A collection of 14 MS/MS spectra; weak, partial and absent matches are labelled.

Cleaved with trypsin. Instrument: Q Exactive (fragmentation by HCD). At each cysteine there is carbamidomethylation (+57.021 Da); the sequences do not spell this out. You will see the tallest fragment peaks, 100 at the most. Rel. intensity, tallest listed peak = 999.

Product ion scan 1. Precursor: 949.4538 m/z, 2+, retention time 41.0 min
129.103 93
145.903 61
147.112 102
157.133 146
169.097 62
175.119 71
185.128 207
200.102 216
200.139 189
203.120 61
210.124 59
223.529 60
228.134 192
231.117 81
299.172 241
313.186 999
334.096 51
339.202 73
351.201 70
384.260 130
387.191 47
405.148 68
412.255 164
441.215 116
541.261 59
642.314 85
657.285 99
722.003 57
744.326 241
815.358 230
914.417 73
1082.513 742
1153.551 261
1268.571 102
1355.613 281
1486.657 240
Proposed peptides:
1. IAQVMSDAPAVASTDYMK (prob. 0.99)
Mass error: -1.6 ppm; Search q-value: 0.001; Neutral mass: 1896.893 Da; Specificity: one end was not made by the enzyme; Stretches of unproven order: I1-A2, P9-A10, T14-D15, Y16-M17
Labelled peaks: 129.103 = y1-H2O, 147.112 = y1, 157.133 = a2, 169.097 = internal AP, 185.128 = b2, 200.102 = internal AQ, 200.139 = internal QV-CO, 203.120 = internal VM-CO, 228.134 = internal QV, 231.117 = internal VM, 299.172 = internal AQV, 313.186 = b3, 339.202 = internal APAV, 384.260 = a4, 412.255 = b4, 441.215 = y3, 657.285 = y5, 744.326 = y6, 815.358 = y7, 914.417 = y8, 1082.513 = y10, 1153.551 = y11, 1268.571 = y12, 1355.613 = y13, 1486.657 = y14

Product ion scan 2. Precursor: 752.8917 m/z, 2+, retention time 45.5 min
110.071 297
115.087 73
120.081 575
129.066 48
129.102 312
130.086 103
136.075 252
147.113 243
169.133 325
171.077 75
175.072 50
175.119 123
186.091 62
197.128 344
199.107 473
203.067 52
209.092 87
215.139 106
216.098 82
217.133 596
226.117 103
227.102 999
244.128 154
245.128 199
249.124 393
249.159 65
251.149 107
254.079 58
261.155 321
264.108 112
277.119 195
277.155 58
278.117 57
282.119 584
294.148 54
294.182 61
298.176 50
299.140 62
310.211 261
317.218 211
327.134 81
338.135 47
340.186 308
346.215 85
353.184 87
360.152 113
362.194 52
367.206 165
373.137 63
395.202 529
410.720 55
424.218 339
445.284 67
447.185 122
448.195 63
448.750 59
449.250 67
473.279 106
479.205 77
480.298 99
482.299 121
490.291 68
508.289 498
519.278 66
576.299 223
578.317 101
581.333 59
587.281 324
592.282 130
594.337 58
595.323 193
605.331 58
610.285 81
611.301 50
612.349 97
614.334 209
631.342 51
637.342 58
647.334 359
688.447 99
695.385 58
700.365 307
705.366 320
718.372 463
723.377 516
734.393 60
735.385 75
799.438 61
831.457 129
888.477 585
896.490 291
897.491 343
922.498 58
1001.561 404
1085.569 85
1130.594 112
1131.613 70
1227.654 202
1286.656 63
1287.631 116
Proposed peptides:
1. FEPELGLAAGSDGLK picked at isotope +1 (prob. 0.99)
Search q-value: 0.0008; Neutral mass: 1503.769 Da (M+1 peak); Stretches of unproven order: F1-E2, S11-D12, G13-L14
Labelled peaks: 120.081 = imm F, 129.102 = y1-H2O, 130.086 = y1-NH3, 147.113 = y1, 216.098 = internal AGS, 249.124 = a2, 277.119 = b2, 317.218 = y3, 340.186 = internal PEL, 519.278 = y5, 576.299 = y6, 605.331 = y13-H2O++, 614.334 = y13++, 647.334 = y7, 700.365 = y8-H2O, 718.372 = y8, 831.457 = y9, 888.477 = y10, 1001.561 = y11, 1130.594 = y12, 1227.654 = y13

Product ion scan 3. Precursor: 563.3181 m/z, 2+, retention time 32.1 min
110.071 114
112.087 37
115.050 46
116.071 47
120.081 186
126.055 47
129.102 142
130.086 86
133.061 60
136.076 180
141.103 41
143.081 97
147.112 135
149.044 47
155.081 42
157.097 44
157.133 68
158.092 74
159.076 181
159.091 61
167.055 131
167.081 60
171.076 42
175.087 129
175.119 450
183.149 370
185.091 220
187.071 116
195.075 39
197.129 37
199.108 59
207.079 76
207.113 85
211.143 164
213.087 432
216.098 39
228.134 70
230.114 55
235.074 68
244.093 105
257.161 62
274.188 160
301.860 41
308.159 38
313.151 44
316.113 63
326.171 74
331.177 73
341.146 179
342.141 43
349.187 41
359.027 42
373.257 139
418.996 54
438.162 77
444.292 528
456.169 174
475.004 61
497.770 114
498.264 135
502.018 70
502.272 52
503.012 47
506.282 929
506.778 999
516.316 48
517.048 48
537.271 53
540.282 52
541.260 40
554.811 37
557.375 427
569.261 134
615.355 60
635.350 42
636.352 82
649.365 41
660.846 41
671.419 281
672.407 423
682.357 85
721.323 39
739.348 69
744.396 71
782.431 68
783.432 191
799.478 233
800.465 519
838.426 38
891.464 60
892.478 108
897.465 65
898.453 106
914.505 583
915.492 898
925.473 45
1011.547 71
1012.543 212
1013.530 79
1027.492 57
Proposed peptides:
1. LPDQN(deam)IAVVR (prob. 0.98)
Mass error: +2.4 ppm; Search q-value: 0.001; Neutral mass: 1124.622 Da; Stretches of unproven order: none
Labelled peaks: 112.087 = imm R-NH3, 158.092 = y1-NH3, 175.119 = y1, 183.149 = a2, 185.091 = internal PD-CO, 211.143 = b2, 213.087 = internal PD, 216.098 = internal DQ-CO, 244.093 = internal DQ, 257.161 = y2-NH3, 274.188 = y2, 308.159 = b3-H2O, 326.171 = b3, 341.146 = internal PDQ, 373.257 = y3, 444.292 = y4, 497.770 = y9-H2O++, 498.264 = y9-NH3++, 506.778 = y9++, 541.260 = a5, 554.811 = p-NH3++, 557.375 = y5, 569.261 = b5, 672.407 = y6, 783.432 = y7-NH3, 800.465 = y7, 898.453 = y8-NH3, 915.492 = y8, 1012.543 = y9

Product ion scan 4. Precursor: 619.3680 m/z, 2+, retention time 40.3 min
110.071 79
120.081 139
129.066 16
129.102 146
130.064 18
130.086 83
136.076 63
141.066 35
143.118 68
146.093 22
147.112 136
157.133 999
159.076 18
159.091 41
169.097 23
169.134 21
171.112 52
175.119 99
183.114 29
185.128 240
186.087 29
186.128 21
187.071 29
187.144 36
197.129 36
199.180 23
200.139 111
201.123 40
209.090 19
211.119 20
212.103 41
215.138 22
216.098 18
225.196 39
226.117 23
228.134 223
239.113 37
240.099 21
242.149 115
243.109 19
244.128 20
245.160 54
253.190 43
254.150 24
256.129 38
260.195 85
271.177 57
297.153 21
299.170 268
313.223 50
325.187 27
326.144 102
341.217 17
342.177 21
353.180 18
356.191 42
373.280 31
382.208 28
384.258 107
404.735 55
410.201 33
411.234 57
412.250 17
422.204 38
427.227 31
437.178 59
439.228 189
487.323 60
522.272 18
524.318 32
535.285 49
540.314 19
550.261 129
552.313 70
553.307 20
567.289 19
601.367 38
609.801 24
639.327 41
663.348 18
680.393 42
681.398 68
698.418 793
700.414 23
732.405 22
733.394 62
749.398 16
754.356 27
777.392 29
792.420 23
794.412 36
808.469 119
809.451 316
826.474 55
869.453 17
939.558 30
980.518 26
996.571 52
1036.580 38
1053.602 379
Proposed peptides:
1. AIGGIQPNNLLK (prob. 0.99)
Mass error: +2.0 ppm; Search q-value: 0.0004; Neutral mass: 1236.721 Da; Specificity: one end was not made by the enzyme; Stretches of unproven order: A1-I2
Labelled peaks: 129.102 = y1-H2O, 130.086 = y1-NH3, 143.118 = internal IG-CO, 147.112 = y1, 157.133 = a2, 171.112 = internal IG, 185.128 = b2, 200.139 = internal NL-CO, 212.103 = internal PN, 226.117 = internal QP, 228.134 = internal NL, 242.149 = b3, 260.195 = y2, 271.177 = a4, 299.170 = b4, 326.144 = internal PNN, 341.217 = internal NLL, 342.177 = internal NNL, 356.191 = internal GGIQ, 373.280 = y3, 384.258 = a5, 412.250 = b5, 439.228 = internal PNNL, 487.323 = y4, 540.314 = b6, 552.313 = internal PNNLL, 601.367 = y5, 681.398 = y6-NH3, 698.418 = y6, 733.394 = b8-H2O, 809.451 = y7-NH3, 826.474 = y7, 939.558 = y8, 996.571 = y9, 1036.580 = y10-NH3, 1053.602 = y10

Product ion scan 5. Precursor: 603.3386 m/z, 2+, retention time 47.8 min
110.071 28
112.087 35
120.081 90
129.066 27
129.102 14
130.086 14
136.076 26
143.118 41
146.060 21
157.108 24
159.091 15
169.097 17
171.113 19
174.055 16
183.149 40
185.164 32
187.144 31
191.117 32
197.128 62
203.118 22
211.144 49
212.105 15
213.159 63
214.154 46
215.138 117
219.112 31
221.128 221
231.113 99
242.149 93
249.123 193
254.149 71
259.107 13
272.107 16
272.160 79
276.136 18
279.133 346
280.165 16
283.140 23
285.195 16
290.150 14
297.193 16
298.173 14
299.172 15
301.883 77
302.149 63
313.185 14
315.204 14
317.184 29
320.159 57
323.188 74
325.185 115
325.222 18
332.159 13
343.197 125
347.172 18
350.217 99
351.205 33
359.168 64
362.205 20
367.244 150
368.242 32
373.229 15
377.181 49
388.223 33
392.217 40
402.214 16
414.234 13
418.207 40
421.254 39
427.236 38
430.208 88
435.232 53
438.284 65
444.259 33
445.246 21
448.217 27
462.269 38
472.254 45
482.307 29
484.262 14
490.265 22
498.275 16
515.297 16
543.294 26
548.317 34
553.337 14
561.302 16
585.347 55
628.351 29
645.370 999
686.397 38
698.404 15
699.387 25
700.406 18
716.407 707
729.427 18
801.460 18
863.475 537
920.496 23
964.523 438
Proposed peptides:
1. AGITFAPIRPY (prob. 0.99)
Mass error: +1.8 ppm; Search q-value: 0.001; Neutral mass: 1204.663 Da; Specificity: one end was not made by the enzyme; Stretches of unproven order: A1-G2, P10-Y11
Labelled peaks: 112.087 = imm R-NH3, 120.081 = imm F, 129.066 = b2, 136.076 = imm Y, 143.118 = internal GI-CO, 169.097 = internal AP, 171.113 = internal GI, 183.149 = internal PI-CO, 187.144 = internal IT-CO, 191.117 = internal FA-CO, 197.128 = internal IT-H2O, 211.144 = internal PI, 214.154 = a3, 215.138 = internal IT, 219.112 = internal FA, 221.128 = internal TF-CO, 231.113 = internal TF-H2O, 242.149 = b3, 249.123 = internal TF, 254.149 = internal GIT-H2O, 272.160 = internal GIT, 279.133 = y2, 302.149 = internal TFA-H2O, 315.204 = a4, 320.159 = internal TFA, 323.188 = y5++, 325.185 = b4-H2O, 343.197 = b4, 362.205 = internal ITF, 367.244 = internal PIR, 418.207 = y3-NH3, 435.232 = y3, 438.284 = internal APIR, 462.269 = a5, 472.254 = b5-H2O, 490.265 = b5, 543.294 = b6-H2O, 548.317 = y4, 561.302 = b6, 645.370 = y5, 699.387 = y6-NH3, 716.407 = y6, 863.475 = y7, 964.523 = y8

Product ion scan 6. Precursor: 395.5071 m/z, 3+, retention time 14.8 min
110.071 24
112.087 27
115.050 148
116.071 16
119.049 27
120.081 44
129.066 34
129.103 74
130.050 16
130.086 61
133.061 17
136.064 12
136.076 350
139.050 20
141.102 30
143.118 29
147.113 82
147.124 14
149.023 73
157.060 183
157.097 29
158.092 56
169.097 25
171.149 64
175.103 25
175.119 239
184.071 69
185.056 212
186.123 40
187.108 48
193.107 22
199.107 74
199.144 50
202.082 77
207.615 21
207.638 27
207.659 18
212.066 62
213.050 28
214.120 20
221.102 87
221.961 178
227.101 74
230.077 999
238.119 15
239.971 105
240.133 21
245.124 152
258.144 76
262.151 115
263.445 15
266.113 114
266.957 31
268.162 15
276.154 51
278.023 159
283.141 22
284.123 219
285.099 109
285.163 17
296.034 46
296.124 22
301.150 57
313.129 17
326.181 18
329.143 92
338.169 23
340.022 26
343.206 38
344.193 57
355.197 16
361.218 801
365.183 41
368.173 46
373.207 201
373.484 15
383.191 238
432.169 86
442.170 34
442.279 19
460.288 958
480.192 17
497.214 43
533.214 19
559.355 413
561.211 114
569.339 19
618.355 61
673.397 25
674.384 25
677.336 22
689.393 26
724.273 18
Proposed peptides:
1. M(ox)HFEYSPEK picked at isotope +1 (prob. 0.70)
Neutral mass: 1183.499 Da (M+1 peak)
Labelled peaks: 110.071 = imm H, 120.081 = imm F, 129.103 = y1-H2O, 130.086 = y1-NH3, 136.076 = imm Y, 147.113 = y1, 187.108 = y3++, 221.102 = b2-CH4SO, 258.144 = y2-H2O, 276.154 = y2, 285.099 = b2, 355.197 = y3-H2O, 368.173 = b3-CH4SO, 373.207 = y3, 432.169 = b3, 497.214 = b4-CH4SO, 533.214 = a4, 561.211 = b4, 724.273 = b5

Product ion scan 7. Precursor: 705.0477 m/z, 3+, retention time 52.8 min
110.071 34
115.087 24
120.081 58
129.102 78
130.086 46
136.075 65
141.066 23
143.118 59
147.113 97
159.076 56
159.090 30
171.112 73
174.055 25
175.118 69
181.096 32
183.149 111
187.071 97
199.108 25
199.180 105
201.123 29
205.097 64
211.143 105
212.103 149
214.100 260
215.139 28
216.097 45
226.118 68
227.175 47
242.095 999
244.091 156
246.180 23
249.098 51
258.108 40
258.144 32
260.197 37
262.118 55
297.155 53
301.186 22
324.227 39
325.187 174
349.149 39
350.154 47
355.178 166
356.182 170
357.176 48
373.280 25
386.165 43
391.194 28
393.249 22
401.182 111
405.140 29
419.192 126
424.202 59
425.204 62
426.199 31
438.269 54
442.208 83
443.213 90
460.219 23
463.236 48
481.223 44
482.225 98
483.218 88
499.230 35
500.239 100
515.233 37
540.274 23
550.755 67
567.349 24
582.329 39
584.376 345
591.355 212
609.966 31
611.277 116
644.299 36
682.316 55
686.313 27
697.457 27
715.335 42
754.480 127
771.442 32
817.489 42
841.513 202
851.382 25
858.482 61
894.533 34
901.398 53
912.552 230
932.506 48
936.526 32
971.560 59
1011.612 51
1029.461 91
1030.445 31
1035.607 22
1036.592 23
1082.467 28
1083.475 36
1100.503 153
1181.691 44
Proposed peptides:
1. YGPTPQAGEQAVASGLPNILK picked at isotope +2 (prob. 0.99)
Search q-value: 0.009; Neutral mass: 2112.121 Da (M+2 peak); Stretches of unproven order: Y1-T4, P5-Q6, G8-E9, P17-N18
Labelled peaks: 129.102 = y1-H2O, 130.086 = y1-NH3, 136.075 = imm Y, 147.113 = y1, 216.097 = internal ASG, 258.108 = internal AGE, 258.144 = internal VAS, 260.197 = y2, 297.155 = internal PQA, 325.187 = internal LPN, 373.280 = y3, 386.165 = internal QAGE, 391.194 = a4, 401.182 = b4-H2O, 419.192 = b4, 438.269 = internal LPNI, 483.218 = internal PQAGE, 567.349 = y5-NH3, 584.376 = y5, 611.277 = internal PQAGEQ, 644.299 = b6, 697.457 = y6, 715.335 = b7, 754.480 = y7, 841.513 = y8, 894.533 = y9-H2O, 901.398 = b9, 912.552 = y9, 1011.612 = y10, 1029.461 = b10, 1083.475 = b11-NH3, 1100.503 = b11

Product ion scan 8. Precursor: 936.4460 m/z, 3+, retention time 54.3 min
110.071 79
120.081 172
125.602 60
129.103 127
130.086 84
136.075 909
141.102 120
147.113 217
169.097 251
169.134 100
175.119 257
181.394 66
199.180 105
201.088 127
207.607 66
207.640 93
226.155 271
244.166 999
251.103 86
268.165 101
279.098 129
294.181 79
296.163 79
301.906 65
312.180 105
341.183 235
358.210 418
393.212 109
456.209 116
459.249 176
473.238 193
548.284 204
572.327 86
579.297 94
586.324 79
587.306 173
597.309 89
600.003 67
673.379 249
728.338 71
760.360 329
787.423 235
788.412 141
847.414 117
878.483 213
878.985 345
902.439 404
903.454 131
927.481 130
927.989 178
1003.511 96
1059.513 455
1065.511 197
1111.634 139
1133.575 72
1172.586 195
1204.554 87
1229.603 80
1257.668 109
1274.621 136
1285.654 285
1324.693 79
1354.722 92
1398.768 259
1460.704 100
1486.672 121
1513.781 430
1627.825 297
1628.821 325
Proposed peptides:
1. APVSTQNFVDYVNSGYYN(deam)NTIFHR (prob. 0.70)
2. APVSTQNFVDYVNSGYYNN(deam)TIFHR (prob. 0.30)
Neutral mass: 2806.316 Da
Labelled peaks (best match): 110.071 = imm H, 120.081 = imm F, 136.075 = imm Y, 141.102 = a2, 169.097 = b2, 175.119 = y1, 268.165 = b3, 312.180 = y2, 459.249 = y3, 572.327 = y4, 673.379 = y5, 787.423 = y6, 902.439 = y7, 1059.513 = b10, 1065.511 = y8, 1204.554 = b11-H2O, 1486.672 = y12

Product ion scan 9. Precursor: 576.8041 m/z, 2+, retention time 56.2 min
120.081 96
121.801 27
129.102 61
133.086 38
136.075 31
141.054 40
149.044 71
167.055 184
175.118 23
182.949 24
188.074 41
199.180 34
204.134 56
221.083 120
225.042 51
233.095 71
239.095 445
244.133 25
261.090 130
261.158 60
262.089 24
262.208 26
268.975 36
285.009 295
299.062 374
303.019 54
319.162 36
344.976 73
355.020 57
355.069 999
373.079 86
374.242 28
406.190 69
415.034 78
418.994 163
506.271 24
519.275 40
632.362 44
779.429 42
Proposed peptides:
1. MELFLLSN(deam)GK (prob. 0.90)
Mass error: +3.5 ppm; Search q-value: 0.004; Neutral mass: 1151.594 Da; Stretches of unproven order: M1-E2, G9-K10
Labelled peaks: 120.081 = imm F, 129.102 = y1-H2O, 204.134 = y2, 233.095 = a2, 261.090 = b2, 319.162 = y3, 406.190 = y4, 519.275 = y5, 632.362 = y6, 779.429 = y7

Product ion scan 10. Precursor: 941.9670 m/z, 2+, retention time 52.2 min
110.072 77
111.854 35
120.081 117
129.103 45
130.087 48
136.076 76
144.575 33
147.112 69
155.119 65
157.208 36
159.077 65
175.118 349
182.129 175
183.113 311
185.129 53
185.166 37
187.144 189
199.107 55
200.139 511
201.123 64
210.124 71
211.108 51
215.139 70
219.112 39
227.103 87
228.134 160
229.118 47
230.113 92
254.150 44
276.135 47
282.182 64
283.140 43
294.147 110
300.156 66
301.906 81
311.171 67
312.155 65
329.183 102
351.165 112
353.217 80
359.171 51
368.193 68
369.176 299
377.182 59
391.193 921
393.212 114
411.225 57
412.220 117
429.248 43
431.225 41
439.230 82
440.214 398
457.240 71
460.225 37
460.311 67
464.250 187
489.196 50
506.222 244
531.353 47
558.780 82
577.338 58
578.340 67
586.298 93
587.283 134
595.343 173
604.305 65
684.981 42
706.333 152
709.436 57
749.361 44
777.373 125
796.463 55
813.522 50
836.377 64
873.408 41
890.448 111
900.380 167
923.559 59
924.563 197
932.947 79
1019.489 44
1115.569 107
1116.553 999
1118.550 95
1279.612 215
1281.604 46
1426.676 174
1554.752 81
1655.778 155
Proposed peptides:
1. QVTGAFYPELASLN(deam)TDR (prob. 0.99)
Mass error: +4.6 ppm; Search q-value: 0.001; Neutral mass: 1881.919 Da; Stretches of unproven order: Q1-V2, S12-L13, T15-D16
Labelled peaks: 120.081 = imm F, 136.076 = imm Y, 159.077 = internal TG, 175.118 = y1, 183.113 = internal VT-H2O, 185.129 = internal LA, 199.107 = internal PE-CO, 200.139 = a2, 201.123 = internal VT, 210.124 = b2-H2O, 211.108 = b2-NH3, 219.112 = internal AF, 227.103 = internal PE, 228.134 = b2, 229.118 = internal LN(deam), 230.113 = internal TGA, 276.135 = internal GAF, 311.171 = b3-H2O, 312.155 = b3-NH3, 329.183 = b3, 368.193 = b4-H2O, 369.176 = b4-NH3, 377.182 = internal TGAF, 391.193 = y3, 411.225 = internal PELA, 429.248 = a5, 439.230 = b5-H2O, 440.214 = b5-NH3, 457.240 = b5, 489.196 = y4-NH3, 506.222 = y4, 558.780 = y10++, 586.298 = b6-H2O, 587.283 = b6-NH3, 604.305 = b6, 706.333 = y6, 749.361 = y13++, 777.373 = y7, 890.448 = y8, 932.947 = p-H2O++, 1019.489 = y9, 1116.553 = y10, 1279.612 = y11, 1426.676 = y12, 1554.752 = y14, 1655.778 = y15

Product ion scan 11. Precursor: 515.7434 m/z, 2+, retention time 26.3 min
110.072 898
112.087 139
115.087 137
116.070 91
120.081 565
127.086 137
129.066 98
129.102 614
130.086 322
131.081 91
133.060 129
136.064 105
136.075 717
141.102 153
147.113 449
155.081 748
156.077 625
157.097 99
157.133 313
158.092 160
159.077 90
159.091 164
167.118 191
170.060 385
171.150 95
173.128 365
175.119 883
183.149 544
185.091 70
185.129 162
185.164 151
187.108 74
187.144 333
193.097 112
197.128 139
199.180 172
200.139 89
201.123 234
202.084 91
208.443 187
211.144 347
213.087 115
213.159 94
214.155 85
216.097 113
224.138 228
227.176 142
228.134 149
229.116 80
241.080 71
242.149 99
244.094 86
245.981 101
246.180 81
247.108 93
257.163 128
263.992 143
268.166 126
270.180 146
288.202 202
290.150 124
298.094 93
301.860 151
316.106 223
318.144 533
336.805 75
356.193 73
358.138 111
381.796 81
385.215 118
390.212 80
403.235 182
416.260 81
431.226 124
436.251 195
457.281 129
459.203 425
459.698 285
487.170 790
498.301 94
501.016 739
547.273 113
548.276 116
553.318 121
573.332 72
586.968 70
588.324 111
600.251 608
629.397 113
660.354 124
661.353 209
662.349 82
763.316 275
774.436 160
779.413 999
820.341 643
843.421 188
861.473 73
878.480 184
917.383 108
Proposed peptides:
1. LPGYLGNCH (prob. 0.99)
Mass error: +2.0 ppm; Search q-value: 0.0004; Neutral mass: 1029.472 Da; Specificity: one end was not made by the enzyme; Stretches of unproven order: G6-N7
Labelled peaks: 110.072 = imm H, 136.075 = imm Y, 156.077 = y1, 183.149 = a2, 211.144 = b2, 244.094 = y4++, 268.166 = b3, 298.094 = y2-H2O, 316.106 = y2, 318.144 = internal PGY, 403.235 = a4, 431.226 = b4, 459.203 = y8++, 487.170 = y4, 600.251 = y5, 763.316 = y6, 820.341 = y7, 917.383 = y8

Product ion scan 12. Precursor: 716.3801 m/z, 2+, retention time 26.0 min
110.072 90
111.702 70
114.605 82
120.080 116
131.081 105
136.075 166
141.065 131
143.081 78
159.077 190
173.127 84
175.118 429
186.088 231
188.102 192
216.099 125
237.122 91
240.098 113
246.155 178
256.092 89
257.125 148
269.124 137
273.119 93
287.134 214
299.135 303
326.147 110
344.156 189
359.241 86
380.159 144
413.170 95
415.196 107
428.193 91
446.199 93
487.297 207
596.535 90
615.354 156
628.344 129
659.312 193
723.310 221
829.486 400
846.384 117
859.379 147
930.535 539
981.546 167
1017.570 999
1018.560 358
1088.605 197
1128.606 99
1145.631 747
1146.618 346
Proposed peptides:
1. ASQGASTITQQLAR (prob. 0.99)
Mass error: -1.5 ppm; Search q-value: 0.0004; Neutral mass: 1430.746 Da; Specificity: one end was not made by the enzyme; Stretches of unproven order: A1-S2, I8-T9
Labelled peaks: 131.081 = a2, 141.065 = b2-H2O, 159.077 = b2, 175.118 = y1, 186.088 = internal QG, 188.102 = internal SQ-CO, 216.099 = internal SQ, 246.155 = y2, 257.125 = internal QQ, 269.124 = b3-H2O, 273.119 = internal SQG, 287.134 = b3, 326.147 = b4-H2O, 344.156 = b4, 359.241 = y3, 415.196 = b5, 487.297 = y4, 615.354 = y5, 628.344 = y12-H2O++, 829.486 = y7, 930.535 = y8, 1017.570 = y9, 1088.605 = y10, 1128.606 = y11-NH3, 1145.631 = y11

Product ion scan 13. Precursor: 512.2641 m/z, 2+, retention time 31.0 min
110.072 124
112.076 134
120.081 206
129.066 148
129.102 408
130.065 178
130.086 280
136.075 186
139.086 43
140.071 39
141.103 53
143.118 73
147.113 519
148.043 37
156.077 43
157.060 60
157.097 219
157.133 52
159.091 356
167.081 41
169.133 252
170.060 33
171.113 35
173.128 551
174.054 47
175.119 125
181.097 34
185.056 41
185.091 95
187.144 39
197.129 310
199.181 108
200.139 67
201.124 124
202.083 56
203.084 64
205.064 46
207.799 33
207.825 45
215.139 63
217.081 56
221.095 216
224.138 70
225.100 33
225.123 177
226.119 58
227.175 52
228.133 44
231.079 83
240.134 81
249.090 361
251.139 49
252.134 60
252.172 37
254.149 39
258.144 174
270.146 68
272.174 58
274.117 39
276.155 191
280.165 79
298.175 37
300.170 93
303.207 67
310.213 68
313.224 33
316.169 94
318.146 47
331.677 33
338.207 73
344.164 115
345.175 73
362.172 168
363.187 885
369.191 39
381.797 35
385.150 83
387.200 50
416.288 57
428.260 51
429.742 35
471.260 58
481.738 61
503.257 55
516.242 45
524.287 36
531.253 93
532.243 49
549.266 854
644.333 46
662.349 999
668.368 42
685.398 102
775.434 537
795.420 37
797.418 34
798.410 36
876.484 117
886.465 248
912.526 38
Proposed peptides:
1. M(ox)TILWSEK (prob. 0.99)
Mass error: +2.9 ppm; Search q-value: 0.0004; Neutral mass: 1022.514 Da; Specificity: one end was not made by the enzyme; Stretches of unproven order: none
Labelled peaks: 129.102 = y1-H2O, 130.086 = y1-NH3, 147.113 = y1, 159.091 = imm W, 185.091 = b2-CH4SO, 187.144 = internal TI-CO, 197.129 = internal TI-H2O, 199.181 = internal IL-CO, 215.139 = internal TI, 217.081 = internal SE, 221.095 = a2, 227.175 = internal IL, 231.079 = b2-H2O, 249.090 = b2, 258.144 = y2-H2O, 272.174 = internal LW-CO, 274.117 = internal WS, 276.155 = y2, 298.175 = b3-CH4SO, 300.170 = internal LW, 331.677 = y5++, 344.164 = b3-H2O, 345.175 = y3-H2O, 362.172 = b3, 363.187 = y3, 369.191 = internal LWS-H2O, 387.200 = internal LWS, 429.742 = y7-H2O++, 503.257 = p-H2O++, 516.242 = internal LWSE, 531.253 = y4-H2O, 532.243 = y4-NH3, 549.266 = y4, 644.333 = y5-H2O, 662.349 = y5, 775.434 = y6, 876.484 = y7

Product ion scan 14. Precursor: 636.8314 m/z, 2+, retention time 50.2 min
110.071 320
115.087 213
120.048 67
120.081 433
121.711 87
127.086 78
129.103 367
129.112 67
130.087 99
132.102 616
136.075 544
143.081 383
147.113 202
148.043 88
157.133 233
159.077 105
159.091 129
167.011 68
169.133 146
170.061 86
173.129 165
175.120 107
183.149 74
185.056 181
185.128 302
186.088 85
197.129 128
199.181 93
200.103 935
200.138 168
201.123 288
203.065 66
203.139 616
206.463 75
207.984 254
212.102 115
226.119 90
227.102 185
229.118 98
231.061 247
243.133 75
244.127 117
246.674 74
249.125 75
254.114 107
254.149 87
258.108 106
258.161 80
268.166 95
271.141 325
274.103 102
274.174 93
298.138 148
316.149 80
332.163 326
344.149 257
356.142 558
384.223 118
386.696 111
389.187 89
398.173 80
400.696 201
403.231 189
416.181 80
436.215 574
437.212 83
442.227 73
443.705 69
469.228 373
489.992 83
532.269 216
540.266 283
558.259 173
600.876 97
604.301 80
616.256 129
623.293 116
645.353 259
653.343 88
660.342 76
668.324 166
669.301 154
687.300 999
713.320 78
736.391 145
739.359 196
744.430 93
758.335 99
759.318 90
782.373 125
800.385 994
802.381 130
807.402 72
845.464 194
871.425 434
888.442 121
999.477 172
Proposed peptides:
1. LAM(ox)PEEIAQAAL (prob. 0.99)
Mass error: +4.0 ppm; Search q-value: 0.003; Neutral mass: 1271.648 Da; Specificity: one end was not made by the enzyme; Stretches of unproven order: L1-A2, P4-E5
Labelled peaks: 132.102 = y1, 157.133 = a2, 185.128 = b2, 203.139 = y2, 268.166 = b3-CH4SO, 271.141 = internal AQA, 274.174 = y3, 332.163 = b3, 356.142 = internal PEE, 384.223 = y4-H2O, 442.227 = internal EIAQ, 469.228 = internal PEEI, 540.266 = internal PEEIA, 558.259 = b5, 668.324 = internal PEEIAQ, 687.300 = b6, 736.391 = b7-CH4SO, 782.373 = b7-H2O, 800.385 = b7, 871.425 = b8, 999.477 = b9